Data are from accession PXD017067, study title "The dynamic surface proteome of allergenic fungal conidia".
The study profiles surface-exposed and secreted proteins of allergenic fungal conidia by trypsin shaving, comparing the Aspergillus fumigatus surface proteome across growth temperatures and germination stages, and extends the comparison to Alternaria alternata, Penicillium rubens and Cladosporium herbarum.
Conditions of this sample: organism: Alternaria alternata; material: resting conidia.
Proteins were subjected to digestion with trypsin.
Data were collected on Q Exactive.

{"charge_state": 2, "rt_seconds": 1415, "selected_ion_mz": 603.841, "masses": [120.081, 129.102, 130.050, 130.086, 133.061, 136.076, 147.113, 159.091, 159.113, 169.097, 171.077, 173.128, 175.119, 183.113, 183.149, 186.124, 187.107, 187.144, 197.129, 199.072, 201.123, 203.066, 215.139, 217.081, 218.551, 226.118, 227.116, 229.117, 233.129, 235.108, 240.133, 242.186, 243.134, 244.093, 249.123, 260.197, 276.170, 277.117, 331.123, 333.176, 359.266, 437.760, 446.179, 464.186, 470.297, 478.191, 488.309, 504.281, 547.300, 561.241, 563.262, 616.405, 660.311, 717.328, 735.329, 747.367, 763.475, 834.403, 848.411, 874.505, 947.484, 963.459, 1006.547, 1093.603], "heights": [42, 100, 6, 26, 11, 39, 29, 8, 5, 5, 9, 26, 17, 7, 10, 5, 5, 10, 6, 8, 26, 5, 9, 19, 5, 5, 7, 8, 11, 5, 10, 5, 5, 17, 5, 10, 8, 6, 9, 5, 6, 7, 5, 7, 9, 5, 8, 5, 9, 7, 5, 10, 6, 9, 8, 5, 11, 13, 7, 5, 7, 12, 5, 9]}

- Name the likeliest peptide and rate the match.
  - ISDQFKEVLK 99%

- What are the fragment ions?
  y1-H2O = 129.102; immonium F = 120.081; y1 = 147.113; b2 = 201.123; a2 = 173.128; y1-NH3 = 130.086; y6 = 763.475; y2 = 260.197; y5 = 616.405; y9^2 = 547.300; int SDQ = 331.123; y9 = 1093.603; y4-H2O = 470.297; y4 = 488.309; y7-NH3^2 = 437.760; b8 = 947.484; b7 = 848.411; b2-H2O = 183.113; y3 = 359.266; int SDQF = 478.191; y2-H2O = 242.186; int FKEV = 504.281; y8 = 1006.547; y7-NH3 = 874.505

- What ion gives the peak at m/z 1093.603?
  m/z 1093.603 represents y9, namely the last 9 residues (SDQFKEVLK), charge 1+.